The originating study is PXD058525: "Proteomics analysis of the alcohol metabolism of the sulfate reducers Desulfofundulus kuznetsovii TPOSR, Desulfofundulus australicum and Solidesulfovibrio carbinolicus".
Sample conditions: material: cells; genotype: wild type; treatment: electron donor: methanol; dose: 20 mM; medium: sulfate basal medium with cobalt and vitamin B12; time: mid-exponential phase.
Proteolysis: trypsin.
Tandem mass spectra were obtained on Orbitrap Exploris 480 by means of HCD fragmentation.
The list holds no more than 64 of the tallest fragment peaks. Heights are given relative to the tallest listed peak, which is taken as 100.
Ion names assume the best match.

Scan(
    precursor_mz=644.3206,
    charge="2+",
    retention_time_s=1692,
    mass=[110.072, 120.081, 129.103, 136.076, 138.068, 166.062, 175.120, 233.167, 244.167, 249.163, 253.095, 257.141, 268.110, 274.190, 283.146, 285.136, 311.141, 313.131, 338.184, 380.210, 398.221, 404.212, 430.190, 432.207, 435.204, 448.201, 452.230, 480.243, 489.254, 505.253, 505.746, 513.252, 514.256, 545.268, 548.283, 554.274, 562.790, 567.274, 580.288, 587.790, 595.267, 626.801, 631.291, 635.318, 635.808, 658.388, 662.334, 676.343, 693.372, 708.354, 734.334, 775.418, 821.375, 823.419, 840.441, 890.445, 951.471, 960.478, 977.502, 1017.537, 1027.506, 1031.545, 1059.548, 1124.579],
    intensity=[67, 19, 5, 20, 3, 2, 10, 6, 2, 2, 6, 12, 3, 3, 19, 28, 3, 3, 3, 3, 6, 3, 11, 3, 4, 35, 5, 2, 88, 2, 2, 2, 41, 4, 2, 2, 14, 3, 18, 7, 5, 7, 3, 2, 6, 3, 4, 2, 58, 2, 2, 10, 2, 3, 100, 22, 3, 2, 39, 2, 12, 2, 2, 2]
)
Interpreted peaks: 840.441 y6, 489.254 y7²⁺, 110.072 immonium H, 693.372 y5, 977.502 y7, 448.201 b3, 285.136 internal-FH, 136.076 immonium Y, 120.081 immonium F, 283.146 a2, 580.288 y4, 562.790 y8²⁺, 257.141 internal-FH-CO, 430.190 b3-H2O, 175.120 y1, 398.221 internal-HFL, 635.808 p-NH3²⁺, 452.230 y3, 595.267 b4, 435.204 y3-NH3, 823.419 y6-NH3, 338.184 y2, 432.207 internal-FHF, 567.274 a4, 311.141 b2, 960.478 y7-NH3, 708.354 b5, 635.318 p-H2O²⁺, 1124.579 y8, 676.343 y5-NH3, 554.274 y8-NH3²⁺
Candidate: YFHFLQNYR, 99%
PTMs: none
Formula: C63H82N16O14
Calculated mass: 1286.6196 Da
Bonds covered: 8 of 8
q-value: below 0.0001
Residues whose order the peaks leave open: none